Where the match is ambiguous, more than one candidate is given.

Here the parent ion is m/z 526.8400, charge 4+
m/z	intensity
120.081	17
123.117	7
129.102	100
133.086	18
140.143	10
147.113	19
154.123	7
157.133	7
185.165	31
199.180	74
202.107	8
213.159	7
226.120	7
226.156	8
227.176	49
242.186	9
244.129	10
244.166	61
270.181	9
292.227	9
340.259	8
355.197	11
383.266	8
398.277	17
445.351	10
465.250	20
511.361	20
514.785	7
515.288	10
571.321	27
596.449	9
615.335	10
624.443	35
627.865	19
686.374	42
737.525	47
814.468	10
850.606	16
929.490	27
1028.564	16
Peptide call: LILKGVILLIVDKALEEPK
Match confidence: near certain
Runners-up: none found
Modified residues: none | Calculated mass: 2103.3283 Da | Mass error: +1.2 ppm | Cleavages seen: 13 of 18 | Source protein: Eukaryotic translation initiation factor 4 gamma 2 (EIF4G2, P78344) | Position in protein: 109-127 | Species: Homo sapiens | Observed mass: 2103.331 Da | Order not shown by the fragments: K4-V6, L15-E17
Fragment annotation:
120.081	17	unassigned
123.117	7	unassigned
129.102	100	y1-18
133.086	18	unassigned
140.143	10	unassigned
147.113	19	y1
154.123	7	unassigned
157.133	7	unassigned
185.165	31	internal VI-28
199.180	74	a2
202.107	8	unassigned
213.159	7	internal VI
226.120	7	unassigned
226.156	8	y2-18
227.176	49	b2
242.186	9	internal LK
244.129	10	internal DK
244.166	61	y2
270.181	9	internal GVI
292.227	9	unassigned
340.259	8	b3
355.197	11	y3-18
383.266	8	internal GVIL
398.277	17	internal LKGV
445.351	10	unassigned
465.250	20	y8^2
511.361	20	unassigned
514.785	7	y9^2
515.288	10	unassigned
571.321	27	y10^2
596.449	9	a6
615.335	10	y5
624.443	35	b6
627.865	19	y11^2
686.374	42	y6
737.525	47	b7
814.468	10	y7
850.606	16	b8
929.490	27	y8
1028.564	16	y9

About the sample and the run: The sample originates from Homo sapiens. Conditions of this sample: material: primary fibroblasts; treatment: untreated control; extract: nuclear protein fraction; method: LC-MS/MS Q Exactive, data-dependent, label-free. Protein digestion was performed with trypsin. Ion dissociation was performed by HCD.